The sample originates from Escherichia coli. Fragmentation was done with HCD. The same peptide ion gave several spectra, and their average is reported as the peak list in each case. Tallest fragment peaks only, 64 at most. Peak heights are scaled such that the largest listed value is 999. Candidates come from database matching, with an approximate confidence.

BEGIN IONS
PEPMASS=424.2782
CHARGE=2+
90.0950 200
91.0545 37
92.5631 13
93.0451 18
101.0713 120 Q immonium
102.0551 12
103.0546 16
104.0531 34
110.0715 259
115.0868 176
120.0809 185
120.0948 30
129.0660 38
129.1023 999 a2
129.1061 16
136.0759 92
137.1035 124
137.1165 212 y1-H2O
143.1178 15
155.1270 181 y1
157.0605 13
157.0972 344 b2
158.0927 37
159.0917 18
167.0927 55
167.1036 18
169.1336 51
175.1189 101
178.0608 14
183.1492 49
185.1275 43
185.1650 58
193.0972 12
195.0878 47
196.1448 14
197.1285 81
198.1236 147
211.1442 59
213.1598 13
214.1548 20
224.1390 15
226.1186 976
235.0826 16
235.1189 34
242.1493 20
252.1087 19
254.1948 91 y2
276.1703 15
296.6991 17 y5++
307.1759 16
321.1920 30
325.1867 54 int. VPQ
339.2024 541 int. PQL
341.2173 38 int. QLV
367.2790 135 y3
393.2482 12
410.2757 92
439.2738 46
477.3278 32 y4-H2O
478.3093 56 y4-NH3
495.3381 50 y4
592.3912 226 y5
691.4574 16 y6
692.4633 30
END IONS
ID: GVVPQLVK(+8) (prob. 0.99)
Chemical formula: C33[13C]6H70N8[15N]2O10; Monoisotopic mass: 846.5418 Da; Cleavages seen: 6 of 7; Taxon: Escherichia coli; Residues the ladder does not order: G1-V2